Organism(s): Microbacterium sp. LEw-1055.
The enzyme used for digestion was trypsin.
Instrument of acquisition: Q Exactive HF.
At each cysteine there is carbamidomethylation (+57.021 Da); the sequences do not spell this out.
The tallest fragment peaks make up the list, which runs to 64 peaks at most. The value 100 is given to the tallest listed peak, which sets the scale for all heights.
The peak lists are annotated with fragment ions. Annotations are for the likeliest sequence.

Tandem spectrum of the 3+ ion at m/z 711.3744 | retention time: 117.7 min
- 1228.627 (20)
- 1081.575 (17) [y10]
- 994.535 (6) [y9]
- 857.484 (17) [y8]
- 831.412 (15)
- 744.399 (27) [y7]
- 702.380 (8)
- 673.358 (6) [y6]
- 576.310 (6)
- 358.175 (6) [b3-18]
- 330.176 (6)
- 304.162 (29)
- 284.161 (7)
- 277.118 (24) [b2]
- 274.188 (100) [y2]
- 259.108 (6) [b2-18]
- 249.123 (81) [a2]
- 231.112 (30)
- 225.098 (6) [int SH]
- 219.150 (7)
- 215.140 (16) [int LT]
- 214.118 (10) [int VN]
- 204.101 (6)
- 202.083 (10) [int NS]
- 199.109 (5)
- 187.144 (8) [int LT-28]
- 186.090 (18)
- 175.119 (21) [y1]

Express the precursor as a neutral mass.
The m/z less the proton mass (1.00728), all multiplied by 3, is 2131.101 Da.

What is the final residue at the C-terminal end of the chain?
It is arginine (R).

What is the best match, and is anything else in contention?
  EFVNSLTLFSHLANIGDVR, probability 99%

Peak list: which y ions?
y1, y2, y6, y7, y8, y9 and y10.

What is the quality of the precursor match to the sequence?
The calculated value is m/z 711.3760, and the resulting error is -2.3 ppm.